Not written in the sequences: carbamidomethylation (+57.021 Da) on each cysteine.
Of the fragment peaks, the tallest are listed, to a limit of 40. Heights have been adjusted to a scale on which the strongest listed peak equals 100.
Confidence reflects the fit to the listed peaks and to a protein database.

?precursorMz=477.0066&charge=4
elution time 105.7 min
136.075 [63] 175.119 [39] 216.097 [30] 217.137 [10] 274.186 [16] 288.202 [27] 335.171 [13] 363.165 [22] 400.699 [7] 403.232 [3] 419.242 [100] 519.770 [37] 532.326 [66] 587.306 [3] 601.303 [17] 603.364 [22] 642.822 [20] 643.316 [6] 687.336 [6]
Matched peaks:
| m/z | ion |
|---|---|
| 175.119 | y1 |
| 288.202 | y2 |
| 419.242 | y3 |
| 532.326 | y4 |
| 603.364 | y5 |
| 519.770 | b9 2+ |
| 601.303 | b10 2+ |
| 642.822 | b11-H2O 2+ |
| 643.316 | b11-NH3 2+ |
| 136.075 | imm(Y) |
Possible identities: {"FKKPAHEEAYTALMLR": 0.90}
Chemical formula: C87H137N23O23S | Precursor error: -0.3 ppm | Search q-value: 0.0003 | Protein match: Lipoprotein (PP_1161, Q88NP6) | Species: Pseudomonas putida | Order taken from the database: F1-A9

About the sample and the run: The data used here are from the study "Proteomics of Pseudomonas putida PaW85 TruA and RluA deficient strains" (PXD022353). Sample from Pseudomonas putida KT2440. Recorded for this sample: strain: PaW85 (KT2440 isogenic); material: whole cells; genotype: truA deletion; medium: M9 glucose + casamino acids; time: mid-log phase. The digesting enzyme was trypsin. Run on LTQ Orbitrap XL.